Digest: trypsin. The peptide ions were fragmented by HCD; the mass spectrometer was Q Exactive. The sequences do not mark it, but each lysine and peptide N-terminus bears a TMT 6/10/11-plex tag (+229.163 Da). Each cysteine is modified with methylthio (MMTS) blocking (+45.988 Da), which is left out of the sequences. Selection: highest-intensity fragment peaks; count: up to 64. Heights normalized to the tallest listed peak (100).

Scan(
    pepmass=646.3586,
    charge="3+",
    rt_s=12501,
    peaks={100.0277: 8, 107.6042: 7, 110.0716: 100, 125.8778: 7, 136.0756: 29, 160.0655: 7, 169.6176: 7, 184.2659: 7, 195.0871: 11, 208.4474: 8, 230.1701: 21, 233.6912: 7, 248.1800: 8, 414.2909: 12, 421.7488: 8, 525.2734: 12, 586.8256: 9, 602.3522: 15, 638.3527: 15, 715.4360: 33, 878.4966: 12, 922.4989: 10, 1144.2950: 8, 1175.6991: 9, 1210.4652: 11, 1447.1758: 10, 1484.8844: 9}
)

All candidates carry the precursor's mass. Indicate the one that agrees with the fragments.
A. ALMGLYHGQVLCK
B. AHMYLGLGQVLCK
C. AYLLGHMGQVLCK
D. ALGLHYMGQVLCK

ALMGLYHGQVLCK (A). The counts of b and y ions that match are 7 for A, 3 for B, 3 for C and 4 for D.

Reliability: very strong, 99%
Matched peaks:
ion	m/z
imm(H)	110.0716
b5	715.4360
imm(Y)	136.0756
whole tag	230.1701
b4	602.3522
y3	638.3527
b2	414.2909
b6	878.4966
y2	525.2734
HG internal	195.0871
y6	922.4989